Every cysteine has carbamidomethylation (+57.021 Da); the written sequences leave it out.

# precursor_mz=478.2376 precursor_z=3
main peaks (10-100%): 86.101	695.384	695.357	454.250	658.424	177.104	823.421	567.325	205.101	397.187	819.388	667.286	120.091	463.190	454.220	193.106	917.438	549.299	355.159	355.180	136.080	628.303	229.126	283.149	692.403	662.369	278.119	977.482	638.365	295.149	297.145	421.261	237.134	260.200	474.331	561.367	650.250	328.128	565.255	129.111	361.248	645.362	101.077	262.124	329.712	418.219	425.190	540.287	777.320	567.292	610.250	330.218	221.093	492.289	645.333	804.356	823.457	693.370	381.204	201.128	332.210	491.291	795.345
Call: GFGYGQGAGALVHAQ (prob. 0.90)
Theoretical neutral mass: 1431.6895 Da
Cleavages seen: 8 of 14
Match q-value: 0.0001
Source protein: Cysteine and glycine-rich protein 2 (CSRP2, Q16527)
Organism: Homo sapiens
Peak identities: 177.10 -> a2, 205.10 -> b2, 397.19 -> a4, 421.26 -> internal ALVH, 425.19 -> b4, 454.25 -> y4, 567.33 -> y5, 610.25 -> b6, 638.37 -> y6, 650.25 -> b7-NH3, 667.29 -> b7, 695.38 -> y7, 777.32 -> b9-H2O, 795.35 -> b9, 823.46 -> y9

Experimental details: Taxonomy: Homo sapiens. Deep one-shot shotgun proteome profiling of a human induced pluripotent stem cell line using a two-meter monolithic silica C18 capillary column without prefractionation. Measurements were done in triplicate to build a customized protein database; there are no experimental groups. Tryptic digest of 4 µg cell lysate injected directly onto a 2 m, 100 µm i.d. monolithic silica C18 capillary column; 8 h gradient at 500 nL/min; TripleTOF 5600; triplicate measurements. Experimental condition: strain: induced pluripotent stem cell line 606A1, passage 46; material: cell lysate. The peptides come from proteins digested with trypsin. MS/MS acquired on TripleTOF 5600.